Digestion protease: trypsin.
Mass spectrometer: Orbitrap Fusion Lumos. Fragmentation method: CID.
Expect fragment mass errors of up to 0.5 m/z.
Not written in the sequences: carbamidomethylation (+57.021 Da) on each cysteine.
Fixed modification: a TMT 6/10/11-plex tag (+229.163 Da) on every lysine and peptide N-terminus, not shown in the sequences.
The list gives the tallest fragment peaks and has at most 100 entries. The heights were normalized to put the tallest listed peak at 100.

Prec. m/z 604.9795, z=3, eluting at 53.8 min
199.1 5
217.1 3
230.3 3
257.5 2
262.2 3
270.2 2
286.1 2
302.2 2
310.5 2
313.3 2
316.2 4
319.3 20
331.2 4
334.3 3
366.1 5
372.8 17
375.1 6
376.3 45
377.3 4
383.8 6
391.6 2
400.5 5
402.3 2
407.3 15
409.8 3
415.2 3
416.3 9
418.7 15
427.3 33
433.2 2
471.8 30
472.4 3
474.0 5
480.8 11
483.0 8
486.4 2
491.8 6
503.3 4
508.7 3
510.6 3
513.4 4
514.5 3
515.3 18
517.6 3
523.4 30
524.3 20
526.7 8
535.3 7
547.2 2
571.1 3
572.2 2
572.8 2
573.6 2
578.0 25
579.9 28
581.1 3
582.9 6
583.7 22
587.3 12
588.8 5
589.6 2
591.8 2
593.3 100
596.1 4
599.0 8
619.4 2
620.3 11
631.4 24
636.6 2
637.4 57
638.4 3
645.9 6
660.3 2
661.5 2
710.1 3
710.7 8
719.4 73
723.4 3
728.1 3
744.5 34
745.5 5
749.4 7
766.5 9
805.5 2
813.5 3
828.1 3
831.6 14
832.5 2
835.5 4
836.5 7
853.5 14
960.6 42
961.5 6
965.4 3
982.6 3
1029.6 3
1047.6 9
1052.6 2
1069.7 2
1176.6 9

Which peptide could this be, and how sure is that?
1. CLQLSESENM(ox)K [almost certain]

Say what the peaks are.
ion	m/z
y1	376.3
y2	523.4
y3	637.4
y3^2	319.3
y4	766.5
y5	853.5
y5^2	427.3
y6	982.6
y6^2	491.8
y7	1069.7
y7^2	535.3
b2	503.3
b3	631.4
b4	744.5
b4^2	372.8
b5	831.6
b5^2	416.3
b6	960.6
b6^2	480.8
b7	1047.6
b8	1176.6
b9^2	645.9
b10^2	719.4
y3-18	619.4
y3-17	620.3
y4-17	749.4
b5-18	813.5
b5-18^2	407.3
b6-18^2	471.8
b7-18	1029.6
b7-18^2	515.3
b8-18^2	579.9
prec-18^3	599.0
y1 iso1	377.3
y3 iso1	638.4
b4 iso1	745.5
b5 iso1	832.5
b6 iso1	961.5